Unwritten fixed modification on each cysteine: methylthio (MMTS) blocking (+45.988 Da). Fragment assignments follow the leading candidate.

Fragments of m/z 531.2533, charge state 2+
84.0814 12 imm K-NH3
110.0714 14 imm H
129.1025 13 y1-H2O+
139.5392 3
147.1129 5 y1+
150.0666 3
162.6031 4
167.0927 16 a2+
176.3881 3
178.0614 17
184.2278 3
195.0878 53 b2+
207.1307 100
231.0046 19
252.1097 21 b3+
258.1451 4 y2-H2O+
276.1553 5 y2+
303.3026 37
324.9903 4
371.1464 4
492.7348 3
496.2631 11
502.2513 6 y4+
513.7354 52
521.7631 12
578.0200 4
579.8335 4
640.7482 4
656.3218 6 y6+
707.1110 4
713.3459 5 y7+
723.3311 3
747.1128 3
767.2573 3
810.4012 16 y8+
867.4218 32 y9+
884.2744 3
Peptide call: GHGPGPGPEEK
Est. probability: 99%
Could also be: none
Mass error: -1.6 ppm | Matched intensity: 41% | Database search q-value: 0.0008 | From protein: Predicted gene 4779 (Gm4779, A0A1B0GR91) | Protein positions: 34-44 | Precursor neutral mass: 1060.492 Da | Order not fixed by the main ion series: G1-H2, P6-G7, P8-E9

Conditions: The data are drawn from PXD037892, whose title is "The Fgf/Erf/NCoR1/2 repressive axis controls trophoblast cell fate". Taxon: Mus musculus. The sample: strain: TSGFP trophoblast stem cell line; material: trophoblast stem cells; genotype: Tbl1x-3xFlag overexpression; treatment: PD0325901; dose: 3 µM; extract: anti-FLAG co-immunoprecipitation of nuclear extract, on-bead digest; method: Q Exactive HF. Proteins were subjected to digestion with trypsin. Fragmentation: HCD.